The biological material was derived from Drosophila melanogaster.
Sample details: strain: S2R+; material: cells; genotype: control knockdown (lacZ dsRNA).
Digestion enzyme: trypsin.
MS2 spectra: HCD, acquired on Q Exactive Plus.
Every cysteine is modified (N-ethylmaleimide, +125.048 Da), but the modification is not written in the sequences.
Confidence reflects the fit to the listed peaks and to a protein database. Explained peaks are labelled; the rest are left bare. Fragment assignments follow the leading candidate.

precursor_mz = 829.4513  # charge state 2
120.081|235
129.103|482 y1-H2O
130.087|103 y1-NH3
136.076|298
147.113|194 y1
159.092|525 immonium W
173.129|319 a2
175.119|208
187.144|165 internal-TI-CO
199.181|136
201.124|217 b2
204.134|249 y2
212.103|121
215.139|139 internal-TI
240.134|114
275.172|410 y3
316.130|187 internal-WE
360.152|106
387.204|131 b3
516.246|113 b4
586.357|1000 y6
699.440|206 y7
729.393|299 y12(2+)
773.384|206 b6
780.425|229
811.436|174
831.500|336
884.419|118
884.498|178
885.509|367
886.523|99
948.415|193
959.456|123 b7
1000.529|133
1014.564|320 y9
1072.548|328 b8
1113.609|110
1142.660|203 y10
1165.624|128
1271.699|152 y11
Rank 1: SLWEKEWIPTIAGK (99%)
Theoretical neutral mass: 1656.8875 Da
Error: +0.3 ppm
Bonds covered: 10 of 13
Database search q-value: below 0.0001
Protein match: ALG-2 interacting protein X (ALiX, Q9VB05)
Neutral mass: 1656.888 Da
Order taken from the database: S1-L2, P9-I11